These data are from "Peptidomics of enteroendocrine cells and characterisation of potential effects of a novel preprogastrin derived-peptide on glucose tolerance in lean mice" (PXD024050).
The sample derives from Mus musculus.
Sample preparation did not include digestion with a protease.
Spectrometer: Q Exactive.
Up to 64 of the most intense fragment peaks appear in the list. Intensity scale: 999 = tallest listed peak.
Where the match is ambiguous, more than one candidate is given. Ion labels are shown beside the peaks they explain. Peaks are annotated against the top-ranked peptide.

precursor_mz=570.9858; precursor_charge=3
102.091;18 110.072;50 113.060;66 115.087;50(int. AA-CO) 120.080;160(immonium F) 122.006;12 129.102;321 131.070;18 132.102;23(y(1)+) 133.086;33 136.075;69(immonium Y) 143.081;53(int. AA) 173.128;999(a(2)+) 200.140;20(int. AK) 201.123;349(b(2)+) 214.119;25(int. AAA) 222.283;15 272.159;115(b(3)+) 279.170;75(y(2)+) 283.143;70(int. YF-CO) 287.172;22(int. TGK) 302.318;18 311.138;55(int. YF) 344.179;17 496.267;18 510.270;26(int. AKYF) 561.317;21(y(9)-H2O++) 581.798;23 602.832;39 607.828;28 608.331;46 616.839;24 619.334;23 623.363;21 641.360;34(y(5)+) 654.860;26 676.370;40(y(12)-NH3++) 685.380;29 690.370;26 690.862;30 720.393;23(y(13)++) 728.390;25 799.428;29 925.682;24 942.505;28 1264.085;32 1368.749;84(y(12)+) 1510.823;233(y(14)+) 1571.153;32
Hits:
- SLAAATGKQELAKYFL (confidence 0.90)
Calculated mass: 1709.9352 Da
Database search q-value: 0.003
From protein: Somatostatin (Sst, P60041)
Location: 38-53
Species: Mus musculus
Measured neutral mass: 1709.936 Da
Stretches of unproven order: S1-L2, A5-L11, A12-Y14